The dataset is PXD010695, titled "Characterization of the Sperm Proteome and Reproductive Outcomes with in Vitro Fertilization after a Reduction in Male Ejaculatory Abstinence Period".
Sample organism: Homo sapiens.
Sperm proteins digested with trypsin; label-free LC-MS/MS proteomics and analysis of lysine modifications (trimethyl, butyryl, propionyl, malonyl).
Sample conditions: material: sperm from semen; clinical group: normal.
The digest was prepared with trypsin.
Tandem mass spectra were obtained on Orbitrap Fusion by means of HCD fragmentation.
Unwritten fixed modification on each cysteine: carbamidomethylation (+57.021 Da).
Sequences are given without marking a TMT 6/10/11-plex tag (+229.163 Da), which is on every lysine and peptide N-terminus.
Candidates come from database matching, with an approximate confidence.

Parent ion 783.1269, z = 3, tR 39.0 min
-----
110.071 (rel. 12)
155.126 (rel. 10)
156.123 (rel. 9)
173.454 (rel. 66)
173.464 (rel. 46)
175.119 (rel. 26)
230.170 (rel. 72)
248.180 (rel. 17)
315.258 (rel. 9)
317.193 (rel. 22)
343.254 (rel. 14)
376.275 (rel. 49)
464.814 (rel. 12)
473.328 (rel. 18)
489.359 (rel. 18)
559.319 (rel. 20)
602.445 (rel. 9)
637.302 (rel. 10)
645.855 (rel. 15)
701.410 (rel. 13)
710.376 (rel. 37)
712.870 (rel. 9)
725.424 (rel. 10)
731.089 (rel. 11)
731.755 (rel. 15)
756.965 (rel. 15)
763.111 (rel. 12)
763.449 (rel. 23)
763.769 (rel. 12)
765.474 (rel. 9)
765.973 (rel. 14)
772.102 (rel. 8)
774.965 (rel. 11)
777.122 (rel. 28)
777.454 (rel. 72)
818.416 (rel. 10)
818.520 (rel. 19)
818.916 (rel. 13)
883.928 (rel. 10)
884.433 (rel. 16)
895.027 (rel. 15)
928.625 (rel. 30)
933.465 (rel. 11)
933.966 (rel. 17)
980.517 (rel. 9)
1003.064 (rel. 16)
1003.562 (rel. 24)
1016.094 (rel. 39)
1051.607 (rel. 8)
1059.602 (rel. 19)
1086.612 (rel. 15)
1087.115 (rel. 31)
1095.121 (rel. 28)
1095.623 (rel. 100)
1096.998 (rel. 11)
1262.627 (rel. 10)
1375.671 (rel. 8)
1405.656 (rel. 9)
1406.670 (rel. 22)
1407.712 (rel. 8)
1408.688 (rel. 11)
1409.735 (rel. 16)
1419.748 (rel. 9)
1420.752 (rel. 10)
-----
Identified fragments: 175.119: y1+; 317.193: y3+; 559.319: y5+; 645.855: y9++; 1419.748: y10+; 710.376: y10++; 1003.064: y13++; 343.254: b1+; 928.625: b4+; 464.814: b4++; 895.027: b9++; 1016.094: b11++; 1051.607: b12++; 315.258: a1+; 777.122: precursor-H2O+++; 777.454: precursor-NH3+++; 230.170: whole tag; 1003.562: y13++ iso1; 1420.752: y10+ iso1
Peptide: ILKDEMNKEIEAAR
Match confidence: confident
PTMs: only the fixed ones
Molecular formula: C94[13C]12H182N23[15N]3O30S
Calculated mass: 2346.3550 Da
Mass error: +1.7 ppm
Matched intensity: 37%
Source protein: Outer dense fiber protein 2 (ODF2, Q5BJF6)
Precursor neutral mass: 2346.359 Da